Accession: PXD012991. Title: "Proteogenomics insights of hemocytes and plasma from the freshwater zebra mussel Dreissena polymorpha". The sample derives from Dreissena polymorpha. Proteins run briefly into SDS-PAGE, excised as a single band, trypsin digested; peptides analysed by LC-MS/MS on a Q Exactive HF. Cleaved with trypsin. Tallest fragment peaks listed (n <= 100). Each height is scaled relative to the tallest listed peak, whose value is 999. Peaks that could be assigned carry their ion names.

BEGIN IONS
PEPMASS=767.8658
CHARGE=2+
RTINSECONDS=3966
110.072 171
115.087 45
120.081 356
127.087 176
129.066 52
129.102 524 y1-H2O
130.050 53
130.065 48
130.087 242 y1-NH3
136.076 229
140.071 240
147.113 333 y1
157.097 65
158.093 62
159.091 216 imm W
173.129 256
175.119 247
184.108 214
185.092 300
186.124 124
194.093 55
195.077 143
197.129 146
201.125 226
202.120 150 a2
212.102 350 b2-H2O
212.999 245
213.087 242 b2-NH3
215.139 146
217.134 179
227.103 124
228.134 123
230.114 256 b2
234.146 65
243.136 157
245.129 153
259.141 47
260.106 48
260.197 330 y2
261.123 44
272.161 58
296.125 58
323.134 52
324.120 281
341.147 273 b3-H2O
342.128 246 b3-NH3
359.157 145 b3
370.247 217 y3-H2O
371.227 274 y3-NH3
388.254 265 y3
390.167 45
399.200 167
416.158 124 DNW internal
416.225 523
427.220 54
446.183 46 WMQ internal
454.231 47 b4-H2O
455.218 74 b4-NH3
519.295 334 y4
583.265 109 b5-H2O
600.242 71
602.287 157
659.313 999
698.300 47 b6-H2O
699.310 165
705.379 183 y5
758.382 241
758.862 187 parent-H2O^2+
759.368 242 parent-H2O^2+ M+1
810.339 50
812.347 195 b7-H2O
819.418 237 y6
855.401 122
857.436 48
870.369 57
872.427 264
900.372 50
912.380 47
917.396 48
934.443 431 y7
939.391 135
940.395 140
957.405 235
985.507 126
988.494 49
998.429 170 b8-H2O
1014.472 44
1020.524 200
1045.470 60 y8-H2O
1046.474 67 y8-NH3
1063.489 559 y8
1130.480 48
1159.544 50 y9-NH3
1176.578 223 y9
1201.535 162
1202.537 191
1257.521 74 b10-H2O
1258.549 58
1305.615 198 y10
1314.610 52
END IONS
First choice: QTEIEDNWMQLK
Confidence in the match: very strong
Lower-ranked matches: -
Monoisotopic mass: 1533.7133 Da
Intensity explained: 45%
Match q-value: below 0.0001
Protein's organism: Dreissena polymorpha
Measured neutral mass: 1533.717 Da
Order not fixed by the main ion series: Q1-T2